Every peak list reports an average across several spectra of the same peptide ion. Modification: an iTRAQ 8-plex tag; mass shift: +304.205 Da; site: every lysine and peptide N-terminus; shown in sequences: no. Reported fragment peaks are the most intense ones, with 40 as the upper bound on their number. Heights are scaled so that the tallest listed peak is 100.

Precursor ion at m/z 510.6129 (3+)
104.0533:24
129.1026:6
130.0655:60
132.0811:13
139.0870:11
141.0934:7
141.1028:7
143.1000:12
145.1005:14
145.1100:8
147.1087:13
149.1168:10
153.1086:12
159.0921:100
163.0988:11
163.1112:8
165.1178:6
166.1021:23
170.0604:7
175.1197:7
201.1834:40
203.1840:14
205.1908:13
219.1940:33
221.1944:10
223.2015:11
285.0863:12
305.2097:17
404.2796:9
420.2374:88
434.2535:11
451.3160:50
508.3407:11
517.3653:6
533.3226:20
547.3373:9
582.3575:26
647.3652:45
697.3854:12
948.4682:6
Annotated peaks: 451.3160 -> y1, 582.3575 -> y2, 697.3854 -> y3, 420.2374 -> b1, 533.3226 -> b2, 647.3652 -> b3, 948.4682 -> b5, 104.0533 -> immonium M, 159.0921 -> immonium W, 305.2097 -> whole tag
Match: DINWDMK, very strong, 99%
Modified residues: only the fixed ones
Elemental formula: C54[13C]14H108N16[15N]2O19S
Source protein: Valine--tRNA ligase (valS, P07118)
Residues: 627-633
Residues whose order the peaks leave open: none

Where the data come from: Sample origin: Escherichia coli. MS/MS fragmentation: HCD.